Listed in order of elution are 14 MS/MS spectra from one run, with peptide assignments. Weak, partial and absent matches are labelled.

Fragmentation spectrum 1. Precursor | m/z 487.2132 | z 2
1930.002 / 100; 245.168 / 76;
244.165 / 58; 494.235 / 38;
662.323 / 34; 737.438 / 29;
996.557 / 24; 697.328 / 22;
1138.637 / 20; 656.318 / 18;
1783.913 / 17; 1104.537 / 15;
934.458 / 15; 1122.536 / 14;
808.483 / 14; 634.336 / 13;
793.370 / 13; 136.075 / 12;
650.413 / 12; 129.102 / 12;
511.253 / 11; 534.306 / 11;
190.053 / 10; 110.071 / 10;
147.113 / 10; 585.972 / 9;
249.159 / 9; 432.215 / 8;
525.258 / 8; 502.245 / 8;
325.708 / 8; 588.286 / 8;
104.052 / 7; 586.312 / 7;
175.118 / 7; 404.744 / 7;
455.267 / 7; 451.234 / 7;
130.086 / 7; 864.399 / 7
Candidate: unknown

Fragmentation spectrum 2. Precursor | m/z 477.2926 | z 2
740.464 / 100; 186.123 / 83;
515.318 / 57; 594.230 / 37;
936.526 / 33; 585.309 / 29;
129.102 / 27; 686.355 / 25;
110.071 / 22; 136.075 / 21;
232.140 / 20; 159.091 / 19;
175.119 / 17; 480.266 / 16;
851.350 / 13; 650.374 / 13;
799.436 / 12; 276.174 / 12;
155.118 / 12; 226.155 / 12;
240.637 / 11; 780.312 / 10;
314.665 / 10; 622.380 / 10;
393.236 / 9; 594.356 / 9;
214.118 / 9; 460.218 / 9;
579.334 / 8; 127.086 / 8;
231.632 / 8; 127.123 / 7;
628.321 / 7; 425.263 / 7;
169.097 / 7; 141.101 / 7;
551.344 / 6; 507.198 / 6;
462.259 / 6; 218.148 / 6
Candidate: unassigned

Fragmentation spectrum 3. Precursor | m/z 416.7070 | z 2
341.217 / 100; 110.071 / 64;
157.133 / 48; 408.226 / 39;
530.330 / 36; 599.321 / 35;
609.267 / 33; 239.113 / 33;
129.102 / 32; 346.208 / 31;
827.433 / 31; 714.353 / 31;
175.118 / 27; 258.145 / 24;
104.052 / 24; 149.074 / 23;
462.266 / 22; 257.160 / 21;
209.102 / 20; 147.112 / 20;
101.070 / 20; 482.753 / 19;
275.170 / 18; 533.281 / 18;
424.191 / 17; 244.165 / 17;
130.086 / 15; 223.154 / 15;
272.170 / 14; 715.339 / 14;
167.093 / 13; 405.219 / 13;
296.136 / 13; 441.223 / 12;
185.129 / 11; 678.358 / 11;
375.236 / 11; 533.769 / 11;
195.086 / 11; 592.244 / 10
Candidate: unknown

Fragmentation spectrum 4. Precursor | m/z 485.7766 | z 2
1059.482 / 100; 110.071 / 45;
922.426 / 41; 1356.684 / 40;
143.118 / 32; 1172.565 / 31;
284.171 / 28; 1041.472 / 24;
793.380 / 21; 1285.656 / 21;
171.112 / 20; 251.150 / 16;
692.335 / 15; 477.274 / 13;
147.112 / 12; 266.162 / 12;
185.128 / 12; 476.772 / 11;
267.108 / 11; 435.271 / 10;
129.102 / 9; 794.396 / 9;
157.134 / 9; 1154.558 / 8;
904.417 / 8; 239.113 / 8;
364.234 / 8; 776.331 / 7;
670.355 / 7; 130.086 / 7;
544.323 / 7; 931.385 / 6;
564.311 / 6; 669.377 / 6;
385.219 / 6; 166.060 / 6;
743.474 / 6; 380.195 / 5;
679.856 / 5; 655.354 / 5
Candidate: QAVQFIHK
Probability: 90%
Bonds covered: 3 of 7; Stretches of unproven order: Q1-Q4, F5-I6
Peak labels: y1 at 147.112; y2 at 284.171; y4 at 544.323; y1-H2O at 129.102; y1-NH3 at 130.086; y2-H2O at 266.162; y5-NH3 at 655.354; b6-H2O at 669.377; b6-NH3 at 670.355; p-H2O(2+) at 476.772; H immonium at 110.071; p-H2O(2+) 13C at 477.274

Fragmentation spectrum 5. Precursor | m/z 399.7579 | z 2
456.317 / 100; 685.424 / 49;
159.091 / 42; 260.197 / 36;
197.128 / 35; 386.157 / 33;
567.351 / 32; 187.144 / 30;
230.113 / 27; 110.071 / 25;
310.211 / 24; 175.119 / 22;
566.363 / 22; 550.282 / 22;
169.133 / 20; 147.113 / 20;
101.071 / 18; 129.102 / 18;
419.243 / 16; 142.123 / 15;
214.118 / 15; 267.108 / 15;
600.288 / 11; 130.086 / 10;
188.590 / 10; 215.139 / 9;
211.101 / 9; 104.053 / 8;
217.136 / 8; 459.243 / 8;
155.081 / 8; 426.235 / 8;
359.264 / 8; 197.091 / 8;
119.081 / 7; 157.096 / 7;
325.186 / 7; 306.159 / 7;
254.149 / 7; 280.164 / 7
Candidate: ITQPVLK
Probability: 80%
Other contenders: LTQPVLK, probability 20%
Peak labels, taking the likeliest candidate: y1 at 147.113; y2 at 260.197; y3 at 359.264; y4 at 456.317; y6 at 685.424; b2 at 215.139; y1-H2O at 129.102; y1-NH3 at 130.086; y5-NH3 at 567.351; b2-H2O at 197.128; b3-H2O at 325.186; a2 at 187.144; int TQ at 230.113; int PVL at 310.211; int TQPV at 426.235; Q immonium at 101.071

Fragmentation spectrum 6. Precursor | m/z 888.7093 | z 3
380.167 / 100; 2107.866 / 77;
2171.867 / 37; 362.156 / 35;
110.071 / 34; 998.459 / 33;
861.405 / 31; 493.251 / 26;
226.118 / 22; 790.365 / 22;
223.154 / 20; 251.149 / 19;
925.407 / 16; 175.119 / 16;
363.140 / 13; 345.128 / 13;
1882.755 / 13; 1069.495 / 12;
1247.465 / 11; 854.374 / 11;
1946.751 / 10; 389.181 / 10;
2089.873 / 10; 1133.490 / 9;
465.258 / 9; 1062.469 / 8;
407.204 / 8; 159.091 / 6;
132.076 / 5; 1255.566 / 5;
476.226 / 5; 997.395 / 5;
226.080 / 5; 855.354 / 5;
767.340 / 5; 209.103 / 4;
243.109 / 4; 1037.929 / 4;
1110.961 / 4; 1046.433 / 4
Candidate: NQHIPQYC[+57.0215]GSC[+57.0215]WAHASTSAM[+15.9949]ADR
Probability: 99%
Bonds covered: 11 of 22; Stretches of unproven order: N1-Q2, Y7-W12, T17-D22
Peak labels: y1 at 175.119; y7 at 767.340; y8 at 854.374; y9 at 925.407; y10 at 1062.469; y11 at 1133.490; y17 at 1946.751; y18(2+) at 1037.929; y19 at 2171.867; b2 at 243.109; b3 at 380.167; b4 at 493.251; y8-CH4SO at 790.365; y9-CH4SO at 861.405; y10-CH4SO at 998.459; y11-CH4SO at 1069.495; y17-CH4SO at 1882.755; y19-CH4SO at 2107.866; b2-NH3 at 226.080; b3-H2O at 362.156; b3-NH3 at 363.140; b4-NH3 at 476.226; a4 at 465.258; int AH at 209.103; int HI-CO at 223.154; int PQ at 226.118; int HI at 251.149; int PQY at 389.181; H immonium at 110.071; W immonium at 159.091

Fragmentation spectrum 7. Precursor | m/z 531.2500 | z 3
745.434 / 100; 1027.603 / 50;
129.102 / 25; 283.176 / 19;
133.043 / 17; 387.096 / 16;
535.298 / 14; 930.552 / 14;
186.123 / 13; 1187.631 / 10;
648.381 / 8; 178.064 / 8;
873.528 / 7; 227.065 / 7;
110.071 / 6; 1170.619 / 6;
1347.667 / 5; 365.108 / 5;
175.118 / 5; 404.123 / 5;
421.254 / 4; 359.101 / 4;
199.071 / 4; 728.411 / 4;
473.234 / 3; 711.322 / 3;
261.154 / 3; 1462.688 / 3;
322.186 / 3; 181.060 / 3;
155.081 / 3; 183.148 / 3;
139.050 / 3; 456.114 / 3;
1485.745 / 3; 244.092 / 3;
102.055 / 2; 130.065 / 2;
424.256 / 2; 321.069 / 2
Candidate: EDC[+57.0215]C[+57.0215]PGKPLNVFR
Probability: 99%
Bonds covered: 12 of 12; Stretches of unproven order: none
Peak labels: y1 at 175.118; y2 at 322.186; y3 at 421.254; y4 at 535.298; y5 at 648.381; y6 at 745.434; y7 at 873.528; y8 at 930.552; y9 at 1027.603; y10 at 1187.631; y11 at 1347.667; y12 at 1462.688; y6-NH3 at 728.411; b2-H2O at 227.065; b3-H2O at 387.096; a1 at 102.055; int PG at 155.081; int GK at 186.123; int PGK at 283.176; int C[+57.0215]C[+57.0215] at 321.069; int PLNV at 424.256; C(cam) immonium at 133.043

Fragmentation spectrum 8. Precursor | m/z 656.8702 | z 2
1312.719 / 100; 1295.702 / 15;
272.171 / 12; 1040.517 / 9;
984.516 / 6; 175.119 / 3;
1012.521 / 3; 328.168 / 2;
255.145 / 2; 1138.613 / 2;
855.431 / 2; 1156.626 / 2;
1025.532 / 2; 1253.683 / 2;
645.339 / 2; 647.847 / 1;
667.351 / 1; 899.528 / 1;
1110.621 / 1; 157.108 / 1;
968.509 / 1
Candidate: RQELEQALGIR
Probability: 90%
Bonds covered: 6 of 10; Stretches of unproven order: Q2-E3, L4-A7
Peak labels: y1 at 175.119; y8 at 899.528; y10 at 1156.626; b7 at 855.431; b8 at 968.509; b9 at 1025.532; b10 at 1138.613; y1-H2O at 157.108; a10 at 1110.621; p at 1312.719

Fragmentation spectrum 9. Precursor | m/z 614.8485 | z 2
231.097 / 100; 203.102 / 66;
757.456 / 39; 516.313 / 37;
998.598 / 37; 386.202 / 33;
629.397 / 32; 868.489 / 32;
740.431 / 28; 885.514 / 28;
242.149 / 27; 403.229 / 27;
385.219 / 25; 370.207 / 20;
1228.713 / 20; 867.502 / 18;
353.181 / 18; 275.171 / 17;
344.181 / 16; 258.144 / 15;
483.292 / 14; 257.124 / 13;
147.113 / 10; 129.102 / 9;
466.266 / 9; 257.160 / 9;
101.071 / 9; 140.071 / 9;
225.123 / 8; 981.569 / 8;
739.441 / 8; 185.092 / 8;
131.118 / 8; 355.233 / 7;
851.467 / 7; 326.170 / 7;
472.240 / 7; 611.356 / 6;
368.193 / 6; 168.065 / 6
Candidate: TELQQLIQQK
Probability: 99%
Bonds covered: 8 of 9; Stretches of unproven order: T1-E2
Peak labels: y1 at 147.113; y2 at 275.171; y3 at 403.229; y4 at 516.313; y5 at 629.397; y6 at 757.456; y7 at 885.514; y8 at 998.598; b2 at 231.097; b3 at 344.181; b4 at 472.240; y1-H2O at 129.102; y2-H2O at 257.160; y2-NH3 at 258.144; y3-H2O at 385.219; y3-NH3 at 386.202; y6-NH3 at 740.431; y7-NH3 at 868.489; y8-NH3 at 981.569; b3-H2O at 326.170; a2 at 203.102; int LQ at 242.149; int QQ at 257.124; int QLI at 355.233; int LQQ at 370.207; int LQQL at 483.292; Q immonium at 101.071

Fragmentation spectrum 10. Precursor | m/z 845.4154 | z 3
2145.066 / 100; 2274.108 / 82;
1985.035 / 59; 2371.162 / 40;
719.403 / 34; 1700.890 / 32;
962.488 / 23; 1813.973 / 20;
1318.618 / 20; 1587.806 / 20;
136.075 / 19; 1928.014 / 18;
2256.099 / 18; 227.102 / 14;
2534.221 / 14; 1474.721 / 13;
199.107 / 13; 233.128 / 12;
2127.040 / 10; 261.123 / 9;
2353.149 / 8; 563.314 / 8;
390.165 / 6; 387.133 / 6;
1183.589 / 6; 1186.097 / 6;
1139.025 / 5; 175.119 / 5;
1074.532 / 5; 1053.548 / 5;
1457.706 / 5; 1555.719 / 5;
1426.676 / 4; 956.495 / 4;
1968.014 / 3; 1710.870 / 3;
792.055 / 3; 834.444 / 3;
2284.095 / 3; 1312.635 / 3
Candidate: YPEC[+57.0215]GNLLLRPSGDGADGVSVTTR
Probability: 99%
Bonds covered: 15 of 23; Stretches of unproven order: P11-G13, G15-D17, G18-V19, S20-T23
Peak labels: y1 at 175.119; y5 at 563.314; y7 at 719.403; y10 at 962.488; y14 at 1318.618; y15 at 1474.721; y16 at 1587.806; y17 at 1700.890; y18 at 1813.973; y19 at 1928.014; y20 at 1985.035; y21 at 2145.066; y22 at 2274.108; y23 at 2371.162; b2 at 261.123; b3 at 390.165; b13 at 1457.706; y20-NH3 at 1968.014; y21-H2O at 2127.040; y22-H2O at 2256.099; y23-H2O at 2353.149; b14-NH3 at 1555.719; a2 at 233.128; p at 2534.221; int PE-CO at 199.107; int PE at 227.102; int PEC[+57.0215] at 387.133; Y immonium at 136.075

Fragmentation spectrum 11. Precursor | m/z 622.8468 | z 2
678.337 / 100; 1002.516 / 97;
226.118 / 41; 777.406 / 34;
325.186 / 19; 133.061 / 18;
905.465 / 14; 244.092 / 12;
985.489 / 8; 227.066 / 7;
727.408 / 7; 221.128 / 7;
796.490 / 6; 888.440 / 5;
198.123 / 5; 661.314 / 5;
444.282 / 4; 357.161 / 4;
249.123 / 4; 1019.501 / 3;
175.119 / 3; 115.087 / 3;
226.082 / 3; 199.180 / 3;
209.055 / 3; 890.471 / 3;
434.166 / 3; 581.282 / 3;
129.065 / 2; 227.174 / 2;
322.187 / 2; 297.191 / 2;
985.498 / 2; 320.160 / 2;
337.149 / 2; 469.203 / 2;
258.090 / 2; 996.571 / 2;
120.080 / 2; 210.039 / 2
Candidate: TFAEPALAPSLK
Probability: 90%
Bonds covered: 5 of 11; Stretches of unproven order: T1-F2, P5-A8, P9-S10, L11-K12
Peak labels: y4 at 444.282; y8 at 796.490; y10 at 996.571; b2 at 249.123; b3 at 320.160; b10 at 985.498; a2 at 221.128; F immonium at 120.080

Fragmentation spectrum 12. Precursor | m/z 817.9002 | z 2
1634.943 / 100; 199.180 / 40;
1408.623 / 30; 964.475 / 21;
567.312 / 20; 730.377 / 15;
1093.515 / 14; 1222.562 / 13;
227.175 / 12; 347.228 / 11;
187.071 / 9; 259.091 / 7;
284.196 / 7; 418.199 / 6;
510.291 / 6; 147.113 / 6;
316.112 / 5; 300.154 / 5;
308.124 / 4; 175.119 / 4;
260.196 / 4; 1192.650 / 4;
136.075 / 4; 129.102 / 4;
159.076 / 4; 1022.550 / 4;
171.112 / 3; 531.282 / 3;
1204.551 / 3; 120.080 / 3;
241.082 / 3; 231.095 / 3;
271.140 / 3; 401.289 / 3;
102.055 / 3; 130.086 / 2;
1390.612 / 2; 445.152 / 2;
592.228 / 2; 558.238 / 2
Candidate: LIEGEEIVMETESR
Probability: 85%
Bonds covered: 5 of 13; Stretches of unproven order: E3-G4, I7-S13
Peak labels: y1 at 175.119; y8 at 964.475; y9 at 1093.515; y10 at 1222.562; y12 at 1408.623; b2 at 227.175; y10-H2O at 1204.551; y12-H2O at 1390.612; a2 at 199.180; int IEG at 300.154; int EGE at 316.112; int EGEE at 445.152; E immonium at 102.055

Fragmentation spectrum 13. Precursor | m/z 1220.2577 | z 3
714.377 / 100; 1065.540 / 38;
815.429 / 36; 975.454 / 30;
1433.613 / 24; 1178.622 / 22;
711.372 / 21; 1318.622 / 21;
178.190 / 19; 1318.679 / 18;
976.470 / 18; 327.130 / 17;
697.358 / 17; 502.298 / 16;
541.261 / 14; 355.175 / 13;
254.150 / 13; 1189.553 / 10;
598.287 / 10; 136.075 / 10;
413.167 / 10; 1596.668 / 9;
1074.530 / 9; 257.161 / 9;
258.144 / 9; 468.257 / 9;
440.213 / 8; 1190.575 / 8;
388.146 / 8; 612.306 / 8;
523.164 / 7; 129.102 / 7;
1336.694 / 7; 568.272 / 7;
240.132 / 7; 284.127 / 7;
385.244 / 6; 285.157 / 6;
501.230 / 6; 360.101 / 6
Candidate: LGPGEEKPWAIGTLLDTNGLYDEDVC[+57.0215]TPDNLQK
Probability: 90%
Bonds covered: 12 of 32; Stretches of unproven order: L1-K7, P8-A10, G12-T13, L14-L20, D22-E23, P28-D29, N30-K33
Peak labels: y4 at 502.298; y6 at 714.377; y7 at 815.429; y8 at 975.454; y9 at 1074.530; y10 at 1189.553; y12 at 1433.613; y13 at 1596.668; b7 at 711.372; b10 at 1065.540; b11 at 1178.622; b13 at 1336.694; y1-H2O at 129.102; y2-H2O at 257.161; y2-NH3 at 258.144; y6-NH3 at 697.358; b13-H2O at 1318.679; int NGL at 285.157; int PDN at 327.130; int PWA at 355.175; int DED at 360.101; int IGTL at 385.244; int DTNG at 388.146; int PGEE at 413.167; int PDNL at 440.213; int YDED at 523.164; int PGEEK at 541.261; int PDNLQ at 568.272; Y immonium at 136.075

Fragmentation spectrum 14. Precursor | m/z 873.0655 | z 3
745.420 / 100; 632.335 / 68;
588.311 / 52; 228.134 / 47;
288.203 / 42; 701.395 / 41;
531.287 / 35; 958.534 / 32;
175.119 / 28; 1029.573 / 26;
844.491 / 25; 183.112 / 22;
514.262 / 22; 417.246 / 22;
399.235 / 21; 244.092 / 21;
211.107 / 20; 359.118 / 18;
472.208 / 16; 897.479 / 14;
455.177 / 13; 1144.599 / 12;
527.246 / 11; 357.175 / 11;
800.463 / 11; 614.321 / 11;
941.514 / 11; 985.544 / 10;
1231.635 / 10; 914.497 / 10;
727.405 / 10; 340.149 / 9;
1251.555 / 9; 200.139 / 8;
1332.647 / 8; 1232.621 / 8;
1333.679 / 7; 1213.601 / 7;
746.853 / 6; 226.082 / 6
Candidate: no peptide assigned

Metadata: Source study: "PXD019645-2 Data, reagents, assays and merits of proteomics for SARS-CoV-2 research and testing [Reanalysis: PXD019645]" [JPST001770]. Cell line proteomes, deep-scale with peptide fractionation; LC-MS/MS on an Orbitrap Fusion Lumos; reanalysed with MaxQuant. Proteins were proteolysed with trypsin. The measurements were made on Orbitrap Fusion Lumos.